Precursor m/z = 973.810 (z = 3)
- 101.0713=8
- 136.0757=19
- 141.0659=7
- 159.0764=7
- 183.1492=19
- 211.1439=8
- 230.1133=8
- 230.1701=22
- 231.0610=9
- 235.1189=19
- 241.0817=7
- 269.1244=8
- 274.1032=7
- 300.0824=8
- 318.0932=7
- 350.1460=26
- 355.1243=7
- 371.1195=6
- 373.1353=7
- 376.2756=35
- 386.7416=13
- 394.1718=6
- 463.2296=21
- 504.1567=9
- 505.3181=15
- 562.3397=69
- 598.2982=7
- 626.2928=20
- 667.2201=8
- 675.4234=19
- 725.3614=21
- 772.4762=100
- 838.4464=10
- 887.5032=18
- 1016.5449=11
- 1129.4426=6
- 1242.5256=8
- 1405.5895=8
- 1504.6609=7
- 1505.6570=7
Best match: DDSADYIPHDIYVIGTQEDPLGEK(+229.16) (confidence 0.99)
Theoretical neutral mass: 2918.4025 Da
Species: Rattus norvegicus
Residues the ladder does not order: A4-D5, I7-D10, I14-Q17
Fragment assignments:
Q immonium: 101.0713
Y immonium: 136.0757
internal SA-H2O: 141.0659
internal SA: 159.0764
internal IP-CO: 183.1492
internal IP: 211.1439
internal TQ: 230.1133
intact tag: 230.1701
b2: 231.0610
internal PH: 235.1189
internal DSA: 274.1032
b3-H2O: 300.0824
b3: 318.0932
internal PHD: 350.1460
internal QED-H2O: 355.1243
b4-H2O: 371.1195
internal QED: 373.1353
y1: 376.2756
y5 2+: 386.7416
internal IPHD: 463.2296
b5: 504.1567
y2: 505.3181
y3: 562.3397
internal PHDIY: 626.2928
b6: 667.2201
y4: 675.4234
internal PHDIYV: 725.3614
y5: 772.4762
y6: 887.5032
y7: 1016.5449
b10: 1129.4426
b11: 1242.5256
b12: 1405.5895
b13: 1504.6609
b13 M+1: 1505.6570

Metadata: The sample derives from Rattus norvegicus. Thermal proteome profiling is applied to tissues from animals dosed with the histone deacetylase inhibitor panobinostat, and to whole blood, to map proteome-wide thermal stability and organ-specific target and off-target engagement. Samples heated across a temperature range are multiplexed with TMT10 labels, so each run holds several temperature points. Proteolysis: trypsin. Instrument: Q Exactive; fragmentation: HCD.